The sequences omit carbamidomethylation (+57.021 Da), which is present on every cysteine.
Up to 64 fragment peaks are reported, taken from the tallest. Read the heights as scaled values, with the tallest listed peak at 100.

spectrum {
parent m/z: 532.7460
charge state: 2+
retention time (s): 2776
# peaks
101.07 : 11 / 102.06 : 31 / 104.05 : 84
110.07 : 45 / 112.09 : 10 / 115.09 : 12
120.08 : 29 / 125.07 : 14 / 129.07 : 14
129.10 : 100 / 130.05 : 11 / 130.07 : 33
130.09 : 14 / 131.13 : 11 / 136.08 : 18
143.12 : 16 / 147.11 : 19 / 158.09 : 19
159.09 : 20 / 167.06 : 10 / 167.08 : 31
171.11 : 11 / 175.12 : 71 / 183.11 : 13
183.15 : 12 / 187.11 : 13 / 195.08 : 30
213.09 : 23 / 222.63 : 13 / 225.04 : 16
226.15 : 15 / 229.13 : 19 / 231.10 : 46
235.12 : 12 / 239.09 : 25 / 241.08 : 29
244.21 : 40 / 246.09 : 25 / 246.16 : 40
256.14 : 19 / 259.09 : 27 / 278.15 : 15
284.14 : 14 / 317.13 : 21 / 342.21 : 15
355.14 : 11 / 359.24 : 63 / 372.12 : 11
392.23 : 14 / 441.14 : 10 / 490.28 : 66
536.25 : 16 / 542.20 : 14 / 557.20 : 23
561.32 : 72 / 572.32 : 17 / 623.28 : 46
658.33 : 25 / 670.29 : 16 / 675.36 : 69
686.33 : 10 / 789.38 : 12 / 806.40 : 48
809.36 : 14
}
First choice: EEMNAMLAR
Confidence in the match: very strong, 99%
Chemical formula: C42H73N13O15S2; Theoretical neutral mass: 1063.4791 Da; Error: -1.5 ppm; Share of listed intensity explained: 49%
Peak assignments: 175.12 is y1+; 246.16 is y2+; 359.24 is y3+; 490.28 is y4+; 561.32 is y5+; 675.36 is y6+; 806.40 is y7+; 259.09 is b2+; 158.09 is y1-NH3+; 229.13 is y2-NH3+; 342.21 is y3-NH3+; 658.33 is y6-NH3+; 789.38 is y7-NH3+; 241.08 is b2-H2O+; 372.12 is b3-H2O+; 557.20 is b5-H2O+; 102.06 is a1+; 231.10 is a2+; 246.09 is MN internal; 317.13 is MNA internal; 104.05 is Imm-M; 112.09 is Imm-R-NH3

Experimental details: organism=Homo sapiens. The sample: material: primary macrophages; treatment: uninfected; time: 6 h; extract: phosphopeptide enrichment (iron affinity); method: Q Exactive positive DDA top10 HCD, 110 min gradient. MS2 fragmentation method: HCD.